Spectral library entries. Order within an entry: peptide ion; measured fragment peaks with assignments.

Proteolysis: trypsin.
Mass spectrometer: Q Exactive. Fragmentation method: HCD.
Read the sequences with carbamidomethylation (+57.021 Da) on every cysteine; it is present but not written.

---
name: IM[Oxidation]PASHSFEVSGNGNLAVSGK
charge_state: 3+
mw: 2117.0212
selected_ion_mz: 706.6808
data:
  101.071: 34
  102.056: 29  # imm E
  110.072: 26  # imm H
  120.081: 50  # imm F
  129.103: 129  # y1-H2O+
  130.087: 37  # y1-NH3+
  147.113: 96  # y1+
  169.134: 96
  171.113: 28  # internal AV
  175.119: 42
  180.102: 1000
  180.119: 41
  187.107: 29  # y2-NH3+
  197.128: 41  # b2-CH4SO+
  203.102: 31
  204.134: 102  # y2+
  216.645: 26
  233.165: 28
  244.101: 93
  246.182: 26
  260.196: 27
  261.128: 460  # b2+
  291.167: 261  # y3+
  300.155: 44
  301.493: 29
  333.193: 39
  374.211: 122
  390.236: 115  # y4+
  393.188: 81  # internal PASH
  407.268: 29
  416.235: 32
  447.227: 39
  452.188: 45
  460.254: 28
  461.270: 110  # y5+
  480.226: 136
  508.733: 50  # b9++
  574.361: 36  # y6+
  642.403: 376
  700.320: 33
  745.423: 101  # y8+
  756.321: 164
  827.391: 30
  845.400: 28  # y17++
  855.405: 95
  856.387: 38  # b17-NH3++
  859.459: 41  # y9+
  899.438: 36
  911.935: 31
  916.485: 163  # y10+
  920.455: 87  # y19-H2O++
  920.945: 138  # y19-NH3++
  924.419: 29
  929.463: 430  # y19++
  942.430: 90
  964.410: 95
  973.946: 50
  1003.520: 295  # y11+
  1016.444: 46  # b9+
  1057.458: 72
  1102.582: 83  # y12+
  1113.495: 26
  1378.695: 39  # y14+
  1465.713: 43  # y15+
ID confidence: high, 99%

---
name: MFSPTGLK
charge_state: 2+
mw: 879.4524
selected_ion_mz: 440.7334
data:
  104.053: 681  # imm M
  110.072: 120
  116.053: 59
  120.081: 376  # imm F
  129.103: 323  # y1-H2O+
  130.087: 149  # y1-NH3+
  136.076: 485
  141.103: 275
  147.113: 377  # y1+
  155.118: 205
  157.097: 99
  169.098: 111
  171.150: 91
  175.120: 76
  183.113: 197
  185.093: 104
  186.124: 327
  200.140: 1000
  206.100: 282
  226.156: 110
  228.135: 135
  233.165: 62
  244.166: 569
  249.160: 219  # y5-H2O++
  251.122: 839  # a2+
  279.112: 114  # b2+
  296.161: 153
  300.139: 62
  309.193: 58
  310.177: 117
  317.219: 103  # y3+
  342.179: 82
  343.161: 58  # internal SPTG
  361.199: 61
  379.199: 65
  396.223: 102
  397.208: 124
  413.252: 68
  428.251: 103
  456.247: 83
  458.244: 80
  463.219: 106
  489.278: 58
  494.262: 418
  514.312: 55
  515.321: 400  # y5+
  527.267: 67
  544.293: 181
  546.301: 93
  573.306: 71
  584.337: 78  # y6-H2O+
  591.315: 517
  602.354: 925  # y6+
  635.295: 59
  683.352: 67
  716.446: 56
  731.406: 99  # y7-H2O+
  748.378: 62
  749.418: 486  # y7+
  764.300: 63
  775.399: 65
  783.448: 75
  847.446: 59
  848.457: 112
ID confidence: high, 99%

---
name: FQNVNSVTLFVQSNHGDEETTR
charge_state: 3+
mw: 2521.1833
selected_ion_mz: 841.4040
data:
  101.071: 100  # imm Q
  110.072: 86  # imm H
  120.081: 751  # imm F
  136.076: 91
  147.113: 115
  165.103: 262
  169.097: 77
  169.134: 92
  175.120: 117  # y1+
  185.165: 174
  186.124: 76
  213.160: 139
  216.098: 123
  233.165: 532
  259.109: 126  # b2-NH3+
  261.160: 316
  276.135: 428  # b2+
  294.181: 106
  314.206: 139  # internal VTL
  318.182: 179
  361.154: 85
  390.177: 210  # b3+
  401.217: 99
  404.197: 94
  419.230: 131
  489.248: 105  # b4+
  584.280: 76
  615.352: 91
  632.804: 387
  635.298: 101  # y5+
  702.834: 115
  760.344: 93  # y13++
  778.393: 80
  807.348: 121  # y7+
  832.418: 87
  832.923: 198
  867.410: 277  # y15++
  869.383: 164
  916.942: 96  # y16++
  940.417: 195
  960.464: 211  # y17++
  994.422: 127
  995.425: 165
  1008.974: 80  # b18++
  1017.479: 318  # y18++
  1051.470: 122
  1067.010: 75  # y19++
  1068.468: 239
  1107.517: 140
  1108.510: 194
  1115.522: 85
  1124.044: 211  # y20++
  1145.488: 109  # y10+
  1167.544: 105
  1207.598: 100
  1235.561: 87
  1236.575: 140
  1264.603: 1000
  1273.541: 139  # y11+
  1365.639: 87
  1372.606: 108  # y12+
  1422.671: 246
  1468.686: 109
  1519.667: 118  # y13+
ID confidence: high, 99%

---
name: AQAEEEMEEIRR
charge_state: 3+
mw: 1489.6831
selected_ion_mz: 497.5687
data:
  102.055: 49  # imm E
  104.053: 11  # imm M
  110.072: 32
  112.088: 12  # imm R-NH3
  129.103: 23
  141.103: 86
  147.113: 13
  155.082: 53
  159.092: 20
  166.050: 75
  172.108: 32  # a2+
  173.092: 37  # internal AE-CO
  175.119: 122  # y1+
  183.077: 197  # b2-NH3+
  187.087: 11
  200.103: 231  # b2+
  201.088: 66  # internal AE
  201.124: 74
  229.119: 32
  241.082: 21  # internal EE-H2O
  259.093: 30  # internal EE
  271.140: 13  # b3+
  272.176: 71
  287.177: 24  # y4++
  300.171: 54
  313.174: 75
  314.193: 11  # y2-NH3+
  348.694: 78
  359.240: 29
  390.134: 10  # internal EEM
  417.218: 93  # y6++
  433.219: 39
  441.732: 119
  444.306: 24  # y3+
  467.887: 89
  472.735: 24  # y7-H2O++
  481.740: 108  # y7++
  486.219: 34
  488.286: 44
  526.297: 13
  537.258: 30  # y8-H2O++
  546.261: 156  # y8++
  556.319: 25  # y4-NH3+
  592.776: 35
  601.783: 38  # y9-H2O++
  602.277: 52
  610.783: 201  # y9++
  625.346: 98
  637.306: 13
  637.795: 12  # y10-NH3++
  646.302: 1000  # y10++
  655.344: 21
  665.284: 23
  666.284: 36
  685.364: 37  # y5-NH3+
  696.380: 259
  701.817: 280  # y11-NH3++
  710.332: 35  # y11++
  765.351: 35
  816.399: 25  # y6-NH3+
  882.464: 61
  945.441: 25  # y7-NH3+
  1074.494: 23  # y8-NH3+
  1135.486: 10
ID confidence: high, 99%